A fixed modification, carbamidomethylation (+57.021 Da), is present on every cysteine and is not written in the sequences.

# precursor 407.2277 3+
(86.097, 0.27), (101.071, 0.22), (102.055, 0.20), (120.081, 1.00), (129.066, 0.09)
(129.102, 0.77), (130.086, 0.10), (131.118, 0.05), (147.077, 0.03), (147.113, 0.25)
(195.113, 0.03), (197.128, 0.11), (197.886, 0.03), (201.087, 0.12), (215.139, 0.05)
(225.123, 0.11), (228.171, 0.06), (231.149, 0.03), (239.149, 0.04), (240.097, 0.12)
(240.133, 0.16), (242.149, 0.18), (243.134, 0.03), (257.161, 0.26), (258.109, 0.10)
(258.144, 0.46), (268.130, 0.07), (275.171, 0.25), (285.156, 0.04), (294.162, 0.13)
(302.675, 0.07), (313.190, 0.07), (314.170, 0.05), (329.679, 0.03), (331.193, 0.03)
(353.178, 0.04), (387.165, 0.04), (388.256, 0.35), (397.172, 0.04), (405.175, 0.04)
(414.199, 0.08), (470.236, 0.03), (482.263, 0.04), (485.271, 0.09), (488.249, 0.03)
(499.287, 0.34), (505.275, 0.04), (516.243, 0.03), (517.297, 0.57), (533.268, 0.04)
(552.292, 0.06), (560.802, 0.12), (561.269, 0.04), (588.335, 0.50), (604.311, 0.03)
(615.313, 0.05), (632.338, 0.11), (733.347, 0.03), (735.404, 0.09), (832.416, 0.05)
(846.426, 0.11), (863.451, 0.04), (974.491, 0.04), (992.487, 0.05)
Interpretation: VKEQFAELQK
Probability correct: 0.99
Alternative assignments: none
Mods: none
Chemical formula: C55H90N14O17
Theoretical neutral mass: 1218.6608 Da
Explained intensity: 83%
Residues whose order the peaks leave open: none
Peak annotations:
immonium L/I 86.097
immonium Q 101.071
immonium E 102.055
immonium F 120.081
y(1)-H2O 129.102
y(1)-NH3 130.086
y(1) 147.113
AE internal 201.087
EL-CO internal 215.139
EL-H2O internal 225.123
b(2) 228.171
EQ-H2O internal 240.097
LQ internal 242.149
EL internal 243.134
y(2)-H2O 257.161
EQ internal 258.109
y(2)-NH3 258.144
y(2) 275.171
AEL internal 314.170
EQF-H2O internal 387.165
y(3) 388.256
EQF internal 405.175
b(4) 485.271
y(4)-H2O 499.287
y(4) 517.297
KEQF internal 533.268
y(9)-NH3 2+ 552.292
y(9) 2+ 560.802
y(5) 588.335
b(5)-NH3 615.313
b(5) 632.338
y(6) 735.404
b(7) 832.416
y(7)-NH3 846.426
y(7) 863.451
y(8)-H2O 974.491

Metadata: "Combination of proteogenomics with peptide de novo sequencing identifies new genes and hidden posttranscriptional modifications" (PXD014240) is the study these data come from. The sample material stems from Sordaria macrospora. Sample details: strain: R19027 (wild type); genotype: wild type; genome: PRJNA391581; material: mycelium; time: 7 days; medium: BMM liquid medium; method: trypsin digestion, pH 8. Proteins were digested with trypsin.